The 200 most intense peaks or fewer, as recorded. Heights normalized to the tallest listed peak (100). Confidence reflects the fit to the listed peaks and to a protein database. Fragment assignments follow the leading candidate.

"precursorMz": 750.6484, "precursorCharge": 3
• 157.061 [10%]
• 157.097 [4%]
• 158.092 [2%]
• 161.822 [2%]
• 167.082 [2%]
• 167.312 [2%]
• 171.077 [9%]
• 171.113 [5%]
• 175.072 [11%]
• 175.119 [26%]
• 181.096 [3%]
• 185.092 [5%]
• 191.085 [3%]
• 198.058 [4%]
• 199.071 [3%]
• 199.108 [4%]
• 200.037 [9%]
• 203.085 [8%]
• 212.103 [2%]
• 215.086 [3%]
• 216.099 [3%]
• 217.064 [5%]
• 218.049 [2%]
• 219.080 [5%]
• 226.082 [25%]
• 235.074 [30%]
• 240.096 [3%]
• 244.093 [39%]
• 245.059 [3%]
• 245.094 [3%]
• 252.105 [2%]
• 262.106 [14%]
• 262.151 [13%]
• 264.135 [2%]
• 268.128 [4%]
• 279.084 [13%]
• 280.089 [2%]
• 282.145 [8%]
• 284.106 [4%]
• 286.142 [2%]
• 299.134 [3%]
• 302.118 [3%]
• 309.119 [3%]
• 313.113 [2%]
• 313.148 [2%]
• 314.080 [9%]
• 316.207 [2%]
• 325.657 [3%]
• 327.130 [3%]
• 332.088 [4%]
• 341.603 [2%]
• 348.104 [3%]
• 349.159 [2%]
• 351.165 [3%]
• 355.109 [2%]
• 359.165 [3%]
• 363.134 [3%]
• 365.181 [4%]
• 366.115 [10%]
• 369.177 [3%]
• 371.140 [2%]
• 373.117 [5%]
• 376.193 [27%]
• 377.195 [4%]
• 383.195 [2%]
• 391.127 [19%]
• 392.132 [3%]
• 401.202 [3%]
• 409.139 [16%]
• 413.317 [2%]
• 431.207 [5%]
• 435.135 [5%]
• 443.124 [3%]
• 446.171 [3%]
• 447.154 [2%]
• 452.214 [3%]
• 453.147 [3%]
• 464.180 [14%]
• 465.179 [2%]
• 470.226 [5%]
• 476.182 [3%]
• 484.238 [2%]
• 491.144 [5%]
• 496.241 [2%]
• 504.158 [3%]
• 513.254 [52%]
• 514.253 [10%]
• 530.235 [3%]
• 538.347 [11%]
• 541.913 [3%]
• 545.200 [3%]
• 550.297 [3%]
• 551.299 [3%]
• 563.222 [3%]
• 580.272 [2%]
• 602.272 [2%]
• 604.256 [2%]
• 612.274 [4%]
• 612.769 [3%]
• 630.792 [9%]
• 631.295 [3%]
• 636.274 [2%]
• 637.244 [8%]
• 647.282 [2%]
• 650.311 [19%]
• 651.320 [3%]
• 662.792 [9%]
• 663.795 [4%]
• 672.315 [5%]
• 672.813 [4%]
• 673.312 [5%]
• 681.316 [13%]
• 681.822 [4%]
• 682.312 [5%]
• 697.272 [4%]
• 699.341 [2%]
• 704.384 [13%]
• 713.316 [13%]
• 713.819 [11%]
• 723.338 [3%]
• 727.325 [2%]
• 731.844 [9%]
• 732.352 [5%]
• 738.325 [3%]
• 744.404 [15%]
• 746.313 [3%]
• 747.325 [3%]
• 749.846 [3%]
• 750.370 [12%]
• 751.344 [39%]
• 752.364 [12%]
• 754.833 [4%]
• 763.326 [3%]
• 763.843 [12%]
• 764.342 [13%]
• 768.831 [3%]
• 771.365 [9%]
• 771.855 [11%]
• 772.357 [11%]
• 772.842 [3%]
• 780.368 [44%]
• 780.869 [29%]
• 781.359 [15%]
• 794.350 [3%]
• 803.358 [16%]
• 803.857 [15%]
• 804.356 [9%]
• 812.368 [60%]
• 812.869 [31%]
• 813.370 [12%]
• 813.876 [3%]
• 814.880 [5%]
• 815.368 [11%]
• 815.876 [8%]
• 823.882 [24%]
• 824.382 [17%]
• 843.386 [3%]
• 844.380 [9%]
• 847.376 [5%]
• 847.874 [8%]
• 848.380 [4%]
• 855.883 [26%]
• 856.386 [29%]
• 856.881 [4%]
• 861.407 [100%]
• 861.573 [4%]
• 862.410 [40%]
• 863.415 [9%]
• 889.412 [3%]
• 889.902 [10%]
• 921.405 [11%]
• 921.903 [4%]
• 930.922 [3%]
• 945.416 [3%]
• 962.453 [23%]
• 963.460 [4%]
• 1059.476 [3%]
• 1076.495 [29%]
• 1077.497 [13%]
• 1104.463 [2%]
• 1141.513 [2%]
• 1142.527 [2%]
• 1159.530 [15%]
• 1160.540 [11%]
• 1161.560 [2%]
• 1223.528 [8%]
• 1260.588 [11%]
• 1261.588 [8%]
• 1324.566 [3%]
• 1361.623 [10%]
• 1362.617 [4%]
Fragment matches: 175.119 (y1), 262.151 (y2), 376.193 (y3), 513.254 (y4), 650.311 (y5), 325.657 (y5++), 861.407 (y7), 431.207 (y7++), 962.453 (y8), 1076.495 (y9), 1223.528 (y10), 612.274 (y10++), 1324.566 (y11), 662.792 (y11++), 713.316 (y12++), 763.843 (y13++), 812.368 (y14++), 855.883 (y15++), 921.405 (y16++), 175.072 (b2), 262.106 (b3), 409.139 (b4), 158.092 (y1-NH3), 359.165 (y3-NH3), 843.386 (y7-H2O), 844.380 (y7-NH3), 1059.476 (y9-NH3), 530.235 (y9-NH3++), 1159.530 (y10-CH4SO), 580.272 (y10-CH4SO++), 1260.588 (y11-CH4SO), 630.792 (y11-CH4SO++), 1361.623 (y12-CH4SO), 681.316 (y12-CH4SO++), 731.844 (y13-CH4SO++), 754.833 (y13-H2O++), 780.368 (y14-CH4SO++), 803.358 (y14-H2O++), 823.882 (y15-CH4SO++), 847.376 (y15-NH3++), 157.061 (b2-H2O), 244.093 (b3-H2O), 391.127 (b4-H2O), 476.182 (b5-CH4SO), 157.097 (internal SP-CO), 167.082 (internal SP-H2O), 171.113 (internal PT-CO), 181.096 (internal PT-H2O), 185.092 (internal SP), 191.085 (internal MS-CO), 199.108 (internal PT), 212.103 (internal PN), 216.099 (internal NT), 217.064 (internal SM[Oxidation]-H2O), 219.080 (internal MS), 235.074 (internal SM[Oxidation]), 268.128 (internal SPT-H2O), 279.084 (internal M[Oxidation]M), 286.142 (internal SPT), 313.148 (internal NTP), 348.104 (internal SM[Oxidation]M-H2O), 349.159 (internal PNH), 363.134 (internal TM[Oxidation]N), 366.115 (internal SM[Oxidation]M), 401.202 (internal PTTT), 453.147 (internal SSM[Oxidation]M), 464.180 (internal TTM[Oxidation]N), 245.094 (b3-H2O 13C), 280.089 (internal M[Oxidation]M 13C), 377.195 (y3 13C), 392.132 (b4-H2O 13C), 514.253 (y4 13C), 631.295 (y11-CH4SO++ 13C), 651.320 (y5 13C), 681.822 (y12-CH4SO++ 13C), 713.819 (y12++ 13C), 732.352 (y13-CH4SO++ 13C), 764.342 (y13++ 13C), 780.869 (y14-CH4SO++ 13C), 803.857 (y14-H2O++ 13C), 804.356 (y14-H2O++ 13C2), 812.869 (y14++ 13C), 813.370 (y14++ 13C2), 813.876 (y14++ 13C3), 824.382 (y15-CH4SO++ 13C), 847.874 (y15-NH3++ 13C), 848.380 (y15-NH3++ 13C2), 856.386 (y15++ 13C), 856.881 (y15++ 13C2), 862.410 (y7 13C), 863.415 (y7 13C2), 921.903 (y16++ 13C), 963.460 (y8 13C), 1077.497 (y9 13C), 1160.540 (y10-CH4SO 13C), 1261.588 (y11-CH4SO 13C), 1362.617 (y12-CH4SO 13C)
Match: SSSM[Oxidation]MSPTTTM[Oxidation]NTPNHHNSR
Confidence in the match: 0.99
Formula: C86H140N30O35S3
Monoisotopic mass: 2248.9260 Da
Share of listed intensity explained: 71%
Backbone bonds with an ion: 17 of 19
Source protein: Cell division control protein 24 (CDC24, P11433)
Location: 692-711
Taxon: Saccharomyces cerevisiae
Residues the ladder does not order: P14-N15

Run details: The material is from Saccharomyces cerevisiae. Digestion: trypsin. Analysis was carried out on Q Exactive HF.